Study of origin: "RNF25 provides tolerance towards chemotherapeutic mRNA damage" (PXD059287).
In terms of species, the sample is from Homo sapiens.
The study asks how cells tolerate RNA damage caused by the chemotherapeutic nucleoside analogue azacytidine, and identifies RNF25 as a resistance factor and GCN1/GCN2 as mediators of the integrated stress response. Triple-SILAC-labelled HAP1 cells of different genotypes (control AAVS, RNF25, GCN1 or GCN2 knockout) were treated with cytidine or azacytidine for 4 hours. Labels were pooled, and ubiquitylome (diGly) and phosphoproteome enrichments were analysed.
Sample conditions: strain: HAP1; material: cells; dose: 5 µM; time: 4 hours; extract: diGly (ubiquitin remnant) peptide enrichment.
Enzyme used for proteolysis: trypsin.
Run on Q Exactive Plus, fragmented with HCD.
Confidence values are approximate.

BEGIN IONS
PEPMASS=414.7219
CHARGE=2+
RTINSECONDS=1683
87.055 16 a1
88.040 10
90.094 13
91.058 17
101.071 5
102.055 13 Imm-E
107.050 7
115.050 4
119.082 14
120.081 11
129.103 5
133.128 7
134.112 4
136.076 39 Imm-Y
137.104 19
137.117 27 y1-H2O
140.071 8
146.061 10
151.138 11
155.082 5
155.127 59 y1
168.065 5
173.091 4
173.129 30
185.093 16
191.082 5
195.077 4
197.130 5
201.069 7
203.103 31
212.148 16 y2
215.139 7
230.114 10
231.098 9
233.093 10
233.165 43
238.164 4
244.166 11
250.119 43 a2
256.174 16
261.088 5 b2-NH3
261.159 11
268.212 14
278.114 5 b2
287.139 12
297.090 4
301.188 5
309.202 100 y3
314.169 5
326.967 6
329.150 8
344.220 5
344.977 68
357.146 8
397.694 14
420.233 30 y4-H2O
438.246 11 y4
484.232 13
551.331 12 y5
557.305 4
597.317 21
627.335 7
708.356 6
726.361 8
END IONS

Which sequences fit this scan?
NYLEPGK[Label:13C(6)15N(2)]
Probability: 99%
Other candidates: nothing close